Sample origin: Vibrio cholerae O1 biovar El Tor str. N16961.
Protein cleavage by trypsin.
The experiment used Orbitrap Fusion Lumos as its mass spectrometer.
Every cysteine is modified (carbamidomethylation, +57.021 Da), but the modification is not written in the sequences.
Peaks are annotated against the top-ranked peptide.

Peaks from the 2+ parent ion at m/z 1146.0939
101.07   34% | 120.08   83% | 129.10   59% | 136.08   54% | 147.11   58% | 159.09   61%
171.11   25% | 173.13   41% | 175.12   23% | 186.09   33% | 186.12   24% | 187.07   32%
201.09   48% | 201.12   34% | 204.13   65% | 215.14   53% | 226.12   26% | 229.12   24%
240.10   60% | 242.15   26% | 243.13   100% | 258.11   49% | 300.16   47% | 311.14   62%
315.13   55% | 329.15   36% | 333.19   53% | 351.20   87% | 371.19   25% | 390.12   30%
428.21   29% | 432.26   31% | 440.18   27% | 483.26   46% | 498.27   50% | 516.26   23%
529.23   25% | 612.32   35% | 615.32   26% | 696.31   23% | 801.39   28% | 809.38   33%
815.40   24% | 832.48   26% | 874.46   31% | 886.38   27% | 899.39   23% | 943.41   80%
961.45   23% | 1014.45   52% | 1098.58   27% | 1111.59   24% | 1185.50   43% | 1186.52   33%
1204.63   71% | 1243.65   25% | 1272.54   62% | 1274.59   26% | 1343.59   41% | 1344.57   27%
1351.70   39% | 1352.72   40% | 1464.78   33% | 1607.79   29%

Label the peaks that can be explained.
147.11: y1 +K, 333.19: y2 +W, 432.26: y3 +V, 832.48: y6 +TWL, 1204.63: y10, 1351.70: y11 +F, 1464.78: y12 +L, 258.11: b2 +EQ, 329.15: b3 +A, 529.23: b5 +EA, 129.10: y1-H2O, 240.10: b2-H2O, 311.14: b3-H2O, 440.18: b4-H2O, 809.38: b8-H2O, 101.07: imm Q, 120.08: imm F, 159.09: imm W

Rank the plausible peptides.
{"EQAEAGQLLFGTVDTWLVWK": "confident"}
Likely co-fragmented peptide: LEIGEQM[Oxidation]MASGNAGCNNFFGK [z=2] - 204.13: y2, 243.13: b2, 351.20: y3, 498.27: y4, 612.32: y5, 886.38: y7, 943.41: y8, 1272.54: y12